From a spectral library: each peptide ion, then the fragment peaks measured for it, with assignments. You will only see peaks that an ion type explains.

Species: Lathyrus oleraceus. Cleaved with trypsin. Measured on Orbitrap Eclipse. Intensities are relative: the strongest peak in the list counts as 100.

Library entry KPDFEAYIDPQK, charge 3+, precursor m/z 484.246
101.071,1% (imm Q)
102.055,3% (imm E)
120.081,6% (imm F)
129.102,6% (y1-H2O)
130.086,2% (y1-NH3)
136.075,80% (imm Y)
147.113,3% (y1)
185.092,2% (internal PD-CO)
186.616,1% (y3++)
198.123,3% (internal PQ-CO)
201.124,2% (internal ID-CO)
207.113,5% (internal AY-CO)
209.128,1% (b2-NH3)
213.087,6% (internal PD)
226.119,24% (internal PQ)
226.155,5% (b2)
229.119,4% (internal ID)
235.108,3% (internal AY)
244.130,2% (y4++)
257.161,5% (y2-H2O)
258.145,9% (y2-NH3)
263.104,1% (internal DF)
275.172,6% (y2)
277.118,2% (internal FE)
300.671,1% (y5++)
309.152,1% (b5++)
323.172,5% (b3-H2O)
341.144,2% (internal DPQ)
341.184,3% (b3)
348.155,2% (internal FEA)
354.215,3% (y3-H2O)
355.198,2% (y3-NH3)
360.156,7% (internal PDF)
372.225,100% (y3)
382.204,1% (y6++)
392.184,2% (internal YID)
454.230,1% (internal IDPQ)
463.183,1% (internal DFEA)
469.242,5% (y4-H2O)
487.252,36% (y4)
489.199,9% (internal PDFE)
560.237,10% (internal PDFEA)
589.299,2% (a5)
599.284,4% (b5-H2O)
600.336,36% (y5)
617.294,30% (b5)
660.337,7% (a6)
670.320,7% (b6-H2O)
688.331,73% (b6)
723.301,3% (internal PDFEAY)
763.400,18% (y6)
823.400,6% (a7)
833.384,6% (b7-H2O)
834.434,6% (y7)
851.395,39% (b7)
1079.507,1% (b9)
Reliability: near certain

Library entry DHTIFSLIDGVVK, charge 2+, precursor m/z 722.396
110.071,7% (imm H)
120.081,10% (imm F)
129.102,10% (y1-H2O)
130.086,8% (y1-NH3)
147.113,12% (y1)
201.123,4% (internal SL)
225.098,13% (a2)
235.083,5% (b2-H2O)
239.114,5% (internal HT)
246.181,16% (y2)
253.093,100% (b2)
336.131,33% (b3-H2O)
354.141,40% (b3)
402.272,26% (y4)
449.216,19% (b4-H2O)
467.227,7% (b4)
517.297,12% (y5)
614.289,4% (b5)
655.876,11% (y12-H2O++)
664.887,7% (y12++)
701.326,5% (b6)
713.392,44% (parent-H2O++)
743.477,8% (y7)
796.400,13% (b7-H2O)
830.501,23% (y8)
977.567,58% (y9)
1081.541,6% (b10-H2O)
1090.657,38% (y10)
1099.537,15% (b10)
1173.683,9% (y11-H2O)
1180.596,5% (b11-H2O)
1191.701,46% (y11)
1198.607,6% (b11)
Reliability: near certain

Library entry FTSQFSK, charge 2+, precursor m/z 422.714
74.060,2% (imm T)
84.044,13% (imm Q-NH3)
84.081,20% (imm K-NH3)
101.071,8% (imm Q)
120.081,100% (imm F)
129.102,19% (y1-H2O)
130.086,10% (y1-NH3)
147.113,12% (y1)
207.113,2% (internal FS-CO)
216.098,11% (internal SQ)
216.134,3% (y2-H2O)
221.129,16% (a2)
231.113,2% (b2-H2O)
234.145,10% (y2)
235.107,1% (internal FS)
249.124,3% (b2)
299.136,1% (internal TSQ-H2O)
317.144,2% (internal TSQ)
363.166,3% (internal SQF)
381.213,15% (y3)
464.215,2% (b4)
491.255,2% (y4-H2O)
492.245,4% (y4-NH3)
509.268,3% (y4)
578.294,2% (y5-H2O)
596.303,20% (y5)
679.343,2% (y6-H2O)
697.349,14% (y6)
Reliability: near certain

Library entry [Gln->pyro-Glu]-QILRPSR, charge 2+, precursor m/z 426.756
84.044,10% (a1)
86.096,97% (imm L/I)
101.071,2% (imm Q)
112.087,12% (imm R-NH3)
157.109,2% (y1-H2O)
158.092,8% (y1-NH3)
175.119,44% (y1)
185.091,2% (internal PS)
197.128,43% (a2)
225.123,2% (b2)
245.124,5% (y2-NH3)
249.643,6% (y4-NH3++)
258.156,4% (y4++)
262.151,6% (y2)
306.185,8% (y5-NH3++)
310.211,2% (a3)
314.700,3% (y5++)
338.208,3% (b3)
341.193,7% (y3-H2O)
342.178,19% (y3-NH3)
359.204,100% (y3)
417.751,21% (parent-H2O++)
466.313,9% (a4)
494.308,37% (b4)
498.279,35% (y4-NH3)
611.363,33% (y5-NH3)
650.399,13% (a6)
660.390,2% (b6-H2O)
678.394,11% (b6)
Reliability: near certain